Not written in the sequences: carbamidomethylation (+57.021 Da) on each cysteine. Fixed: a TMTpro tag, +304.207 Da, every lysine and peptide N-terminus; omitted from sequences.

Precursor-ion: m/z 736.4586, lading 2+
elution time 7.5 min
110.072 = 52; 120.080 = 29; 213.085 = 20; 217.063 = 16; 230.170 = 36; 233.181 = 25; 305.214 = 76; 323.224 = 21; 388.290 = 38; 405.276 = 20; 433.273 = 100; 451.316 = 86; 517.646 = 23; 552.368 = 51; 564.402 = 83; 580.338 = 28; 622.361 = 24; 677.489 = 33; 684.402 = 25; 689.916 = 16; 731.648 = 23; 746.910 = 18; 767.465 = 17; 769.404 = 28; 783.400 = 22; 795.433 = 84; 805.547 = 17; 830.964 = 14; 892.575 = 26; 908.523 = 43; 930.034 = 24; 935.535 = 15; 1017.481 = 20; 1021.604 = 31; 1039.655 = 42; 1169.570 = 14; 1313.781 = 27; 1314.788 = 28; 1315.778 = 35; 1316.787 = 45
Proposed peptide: QFSQILK
How sure: 0.99
PTMs: only the fixed ones
Molecular formula: C56[13C]14H116N12[15N]4O17
Monoisotopic mass: 1470.9055 Da
Matched intensity: 51%
Backbone bonds with an ion: 6 of 6
Protein match: 1,4-alpha-glucan-branching enzyme (GBE1, Q04446)
Protein positions: 51-57
Observed mass: 1470.903 Da
Interpreted peaks:
120.08,F immonium
305.21,intact tag
405.28,a1
433.27,b1
451.32,y1
564.40,y2
580.34,b2
677.49,y3
795.43,b4
805.55,y4
892.58,y5
908.52,b5
1021.60,b6
1039.66,y6

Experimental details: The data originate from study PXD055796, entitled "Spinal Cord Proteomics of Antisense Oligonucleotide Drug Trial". Material from Homo sapiens was analysed. Sample conditions: run type: fraction series; material: spinal cord tissue; extract: high-pH reversed-phase peptide fraction; fraction: 24. The digestion used trypsin. These are HCD spectra acquired on Orbitrap Astral.